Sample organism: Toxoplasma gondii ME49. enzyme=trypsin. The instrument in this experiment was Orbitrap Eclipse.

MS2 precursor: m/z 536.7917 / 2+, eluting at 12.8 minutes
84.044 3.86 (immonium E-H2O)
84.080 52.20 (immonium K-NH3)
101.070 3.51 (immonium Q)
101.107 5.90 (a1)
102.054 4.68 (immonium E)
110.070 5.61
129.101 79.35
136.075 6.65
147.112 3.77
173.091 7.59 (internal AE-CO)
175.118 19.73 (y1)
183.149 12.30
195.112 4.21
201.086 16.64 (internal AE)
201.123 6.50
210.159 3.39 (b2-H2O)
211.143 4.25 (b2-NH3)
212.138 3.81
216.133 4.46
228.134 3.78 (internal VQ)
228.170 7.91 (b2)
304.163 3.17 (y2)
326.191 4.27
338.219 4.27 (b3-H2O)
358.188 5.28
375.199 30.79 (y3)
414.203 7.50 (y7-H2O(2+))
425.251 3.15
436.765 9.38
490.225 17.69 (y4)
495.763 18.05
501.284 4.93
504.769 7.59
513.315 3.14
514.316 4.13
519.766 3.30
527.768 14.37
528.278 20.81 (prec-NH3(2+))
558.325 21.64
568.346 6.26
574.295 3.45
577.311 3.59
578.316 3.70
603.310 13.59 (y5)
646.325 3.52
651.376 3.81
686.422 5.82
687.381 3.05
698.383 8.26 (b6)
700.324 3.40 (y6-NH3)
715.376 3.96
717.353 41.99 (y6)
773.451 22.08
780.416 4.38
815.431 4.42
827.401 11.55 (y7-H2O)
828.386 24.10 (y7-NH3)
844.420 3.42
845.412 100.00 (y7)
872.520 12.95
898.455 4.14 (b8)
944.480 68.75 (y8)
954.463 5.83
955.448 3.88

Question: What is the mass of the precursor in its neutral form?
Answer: Taking the proton mass 1.00728 off the m/z and then multiplying by 2 gives 1071.569 Da.

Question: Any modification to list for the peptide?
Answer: No modifications to list.

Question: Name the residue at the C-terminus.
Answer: R (arginine).

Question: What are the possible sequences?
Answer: KVQNLDAER 99%